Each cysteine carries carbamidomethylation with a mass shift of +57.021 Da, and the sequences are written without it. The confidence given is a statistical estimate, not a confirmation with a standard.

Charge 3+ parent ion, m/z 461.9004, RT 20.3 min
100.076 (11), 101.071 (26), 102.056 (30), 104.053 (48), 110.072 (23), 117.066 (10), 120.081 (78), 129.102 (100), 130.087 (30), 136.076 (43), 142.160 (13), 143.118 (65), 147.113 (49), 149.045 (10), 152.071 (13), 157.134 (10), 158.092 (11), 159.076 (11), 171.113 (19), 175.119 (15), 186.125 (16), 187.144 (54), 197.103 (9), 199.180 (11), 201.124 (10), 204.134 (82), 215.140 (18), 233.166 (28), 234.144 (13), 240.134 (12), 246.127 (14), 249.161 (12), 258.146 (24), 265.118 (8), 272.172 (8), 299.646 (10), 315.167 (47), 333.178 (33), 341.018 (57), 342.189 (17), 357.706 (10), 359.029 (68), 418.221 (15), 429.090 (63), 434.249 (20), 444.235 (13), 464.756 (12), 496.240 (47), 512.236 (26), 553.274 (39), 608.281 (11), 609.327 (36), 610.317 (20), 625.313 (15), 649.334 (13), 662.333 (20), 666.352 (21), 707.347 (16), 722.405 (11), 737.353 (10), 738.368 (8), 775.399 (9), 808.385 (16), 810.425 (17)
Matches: {"M[Oxidation]EKQELLYEGK": 0.99}
PTMs: oxidation on M1
Elemental formula: C60H98N14O21S
Precursor error: +3.0 ppm
Matched intensity: 38%
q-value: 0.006
From protein: Phosphoribosylaminoimidazole-succinocarboxamide synthase (purC, B0MBN9)
Location: 1-11
Species: Anaerostipes caccae
Observed mass: 1382.679 Da
Stretches of unproven order: M1-E5
Explained peaks:
100.076 11 unassigned
101.071 26 immonium Q
102.056 30 immonium E
104.053 48 immonium M
110.072 23 unassigned
117.066 10 unassigned
120.081 78 unassigned
129.102 100 y1-H2O+
130.087 30 y1-NH3+
136.076 43 immonium Y
142.160 13 unassigned
143.118 65 unassigned
147.113 49 y1+
149.045 10 unassigned
152.071 13 unassigned
157.134 10 unassigned
158.092 11 unassigned
159.076 11 unassigned
171.113 19 unassigned
175.119 15 unassigned
186.125 16 y2-H2O+
187.144 54 unassigned
197.103 9 unassigned
199.180 11 unassigned
201.124 10 unassigned
204.134 82 y2+
215.140 18 unassigned
233.166 28 unassigned
234.144 13 unassigned
240.134 12 unassigned
246.127 14 unassigned
249.161 12 unassigned
258.146 24 unassigned
265.118 8 unassigned
272.172 8 unassigned
299.646 10 unassigned
315.167 47 y3-H2O+
333.178 33 y3+
341.018 57 unassigned
342.189 17 unassigned
357.706 10 unassigned
359.029 68 unassigned
418.221 15 unassigned
429.090 63 unassigned
434.249 20 unassigned
444.235 13 unassigned
464.756 12 unassigned
496.240 47 y4+
512.236 26 unassigned
553.274 39 unassigned
608.281 11 unassigned
609.327 36 y5+
610.317 20 y10-NH3++
625.313 15 unassigned
649.334 13 unassigned
662.333 20 unassigned
666.352 21 unassigned
707.347 16 unassigned
722.405 11 y6+
737.353 10 unassigned
738.368 8 unassigned
775.399 9 unassigned
808.385 16 unassigned
810.425 17 unassigned

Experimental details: Species in the dataset: Anaerostipes caccae and Pseudoramibacter alactolyticus. The sample: material: cells; time: mid-exponential phase. The protease here was trypsin. Data were collected with HCD fragmentation on Q Exactive.